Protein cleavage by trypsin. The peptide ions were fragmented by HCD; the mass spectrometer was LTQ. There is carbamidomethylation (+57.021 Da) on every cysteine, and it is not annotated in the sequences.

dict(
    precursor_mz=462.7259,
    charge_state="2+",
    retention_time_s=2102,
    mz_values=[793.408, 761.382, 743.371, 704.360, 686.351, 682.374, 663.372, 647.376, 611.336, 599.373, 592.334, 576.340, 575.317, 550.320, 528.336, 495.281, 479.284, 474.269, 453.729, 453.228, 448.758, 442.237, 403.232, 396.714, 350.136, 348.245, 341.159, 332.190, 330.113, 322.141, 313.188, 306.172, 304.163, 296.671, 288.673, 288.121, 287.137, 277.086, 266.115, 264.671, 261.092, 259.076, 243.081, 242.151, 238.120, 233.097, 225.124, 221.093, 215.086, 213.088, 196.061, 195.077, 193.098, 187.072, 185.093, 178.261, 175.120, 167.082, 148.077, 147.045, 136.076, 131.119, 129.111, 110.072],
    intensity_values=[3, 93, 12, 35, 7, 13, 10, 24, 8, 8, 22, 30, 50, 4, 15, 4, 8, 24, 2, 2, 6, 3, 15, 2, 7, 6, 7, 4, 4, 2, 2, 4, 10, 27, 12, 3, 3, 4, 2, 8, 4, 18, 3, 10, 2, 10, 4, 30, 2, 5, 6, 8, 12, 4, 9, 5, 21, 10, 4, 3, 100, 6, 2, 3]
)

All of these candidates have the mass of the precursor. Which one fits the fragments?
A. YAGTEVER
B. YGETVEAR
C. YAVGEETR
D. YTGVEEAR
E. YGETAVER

The answer is E, YGETAVER.

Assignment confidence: high
Labelled peaks: 136.076 is immonium Y; 175.120 is y1; 187.072 is int. GE; 193.098 is a2; 221.093 is b2; 287.137 is y2-NH3; 288.121 is int. GET; 304.163 is y2; 322.141 is a3; 350.136 is b3; 403.232 is y3; 474.269 is y4; 575.317 is y5; 686.351 is y6-H2O; 704.360 is y6; 743.371 is y7-H2O; 761.382 is y7